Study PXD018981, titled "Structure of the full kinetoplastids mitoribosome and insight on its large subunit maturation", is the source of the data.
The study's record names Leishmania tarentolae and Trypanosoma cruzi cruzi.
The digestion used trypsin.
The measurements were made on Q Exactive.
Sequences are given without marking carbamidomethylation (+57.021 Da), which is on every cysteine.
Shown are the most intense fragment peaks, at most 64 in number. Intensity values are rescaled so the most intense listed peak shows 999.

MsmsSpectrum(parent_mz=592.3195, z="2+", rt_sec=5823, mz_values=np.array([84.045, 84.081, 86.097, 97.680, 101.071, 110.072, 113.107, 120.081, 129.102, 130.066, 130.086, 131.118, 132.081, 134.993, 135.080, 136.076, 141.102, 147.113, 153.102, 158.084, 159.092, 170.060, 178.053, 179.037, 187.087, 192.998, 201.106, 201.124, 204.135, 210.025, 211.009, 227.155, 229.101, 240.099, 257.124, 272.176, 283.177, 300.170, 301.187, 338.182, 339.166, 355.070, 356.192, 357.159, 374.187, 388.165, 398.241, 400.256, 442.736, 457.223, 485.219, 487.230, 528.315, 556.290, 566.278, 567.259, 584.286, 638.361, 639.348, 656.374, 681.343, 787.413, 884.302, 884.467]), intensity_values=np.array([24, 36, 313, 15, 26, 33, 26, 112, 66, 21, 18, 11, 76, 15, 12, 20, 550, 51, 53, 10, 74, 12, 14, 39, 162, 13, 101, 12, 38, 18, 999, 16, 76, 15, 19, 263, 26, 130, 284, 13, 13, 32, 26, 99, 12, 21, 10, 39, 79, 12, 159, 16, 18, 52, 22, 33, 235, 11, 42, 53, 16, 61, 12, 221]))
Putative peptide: LWPMQQVPGK (confidence 0.99)
Matched intensity: 48%; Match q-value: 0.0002
Annotation:
- 147.113: y(1) +K
- 204.135: y(2) +G
- 301.187: y(3) +P
- 400.256: y(4) +V
- 528.315: y(5) +Q
- 656.374: y(6) +Q
- 787.413: y(7) +M
- 884.467: y(8) +P
- 442.736: y(8)++
- 300.170: b(2) +LW
- 129.102: y(1)-H2O
- 130.086: y(1)-NH3
- 283.177: y(3)-H2O
- 639.348: y(6)-NH3
- 272.176: a(2)
- 356.192: int QQV
- 357.159: int PMQ
- 388.165: int MQQ
- 485.219: int PMQQ
- 487.230: int MQQV
- 584.286: int PMQQV
- 681.343: int PMQQVP
- 84.045: immonium Q-NH3
- 84.081: immonium K-NH3
- 86.097: immonium L/I
- 101.071: immonium Q
- 159.092: immonium W